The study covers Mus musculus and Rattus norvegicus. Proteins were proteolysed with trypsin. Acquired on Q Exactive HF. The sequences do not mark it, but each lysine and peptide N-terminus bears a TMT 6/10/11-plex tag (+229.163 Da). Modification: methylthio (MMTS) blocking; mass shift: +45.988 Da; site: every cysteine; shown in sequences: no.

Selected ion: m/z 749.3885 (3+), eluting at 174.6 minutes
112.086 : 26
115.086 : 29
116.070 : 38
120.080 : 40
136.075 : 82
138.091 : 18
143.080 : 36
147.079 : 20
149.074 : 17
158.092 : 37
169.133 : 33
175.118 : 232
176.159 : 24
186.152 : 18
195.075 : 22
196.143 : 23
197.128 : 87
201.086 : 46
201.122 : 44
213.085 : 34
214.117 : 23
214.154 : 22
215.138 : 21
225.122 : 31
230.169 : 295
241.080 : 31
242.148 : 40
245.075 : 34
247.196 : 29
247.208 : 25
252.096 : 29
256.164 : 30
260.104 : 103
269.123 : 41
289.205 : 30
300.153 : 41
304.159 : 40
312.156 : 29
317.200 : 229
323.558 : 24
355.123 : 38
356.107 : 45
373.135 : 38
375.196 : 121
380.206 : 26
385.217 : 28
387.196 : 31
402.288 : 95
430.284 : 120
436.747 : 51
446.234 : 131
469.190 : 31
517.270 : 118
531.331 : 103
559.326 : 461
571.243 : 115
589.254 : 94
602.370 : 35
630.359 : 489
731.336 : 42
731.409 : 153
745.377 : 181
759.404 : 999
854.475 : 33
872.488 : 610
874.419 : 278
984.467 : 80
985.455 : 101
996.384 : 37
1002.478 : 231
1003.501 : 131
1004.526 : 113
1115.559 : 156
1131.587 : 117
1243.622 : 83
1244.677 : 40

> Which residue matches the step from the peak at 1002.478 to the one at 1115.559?
Spacing 113.081 -> leucine or isoleucine (L/I), residue mass 113.084.

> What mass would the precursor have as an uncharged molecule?
The value is 2245.144 Da, the product of (m/z − 1.00728) and 3.

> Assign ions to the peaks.
ion	m/z
b5	759.404
b6	872.488
b4	630.359
b3	559.326
whole tag	230.169
y8	874.419
y1	175.118
y9	1002.478
b1	317.200
y7	745.377
y10	1115.559
a5	731.409
y4	446.234
y3	375.196
b2	430.284
y5	517.270
b8	1131.587
a3	531.331
internal-MQ	260.104
y9-NH3	985.455
a2	402.288
y11	1243.622
y9-H2O	984.467
internal-EA	201.086
internal-DLA	300.153
internal-QL	242.148
b9	1244.677
y2	304.159
internal-QED-H2O	355.123
internal-QED	373.135
y1-NH3	158.092
internal-AA	143.080
a4	602.370
internal-ED	245.075
b6-H2O	854.475
a1	289.205
internal-LAA	256.164
internal-AA-CO	115.086
Imm-R-NH3	112.086
internal-AAA	214.117
internal-QL-CO	214.154

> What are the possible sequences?
1. SLEAELMQLQEDLAAAER: 0.99

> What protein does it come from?
Myosin-11 (Fragments) (Myh11, Q63862, Rattus norvegicus), residues 1039 to 1056.

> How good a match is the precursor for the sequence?
We calculate m/z 749.3894, so the error is -1.2 ppm.

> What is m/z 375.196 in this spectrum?
The ion y3 accounts for m/z 375.196: the last 3 residues (AER), charge 1+.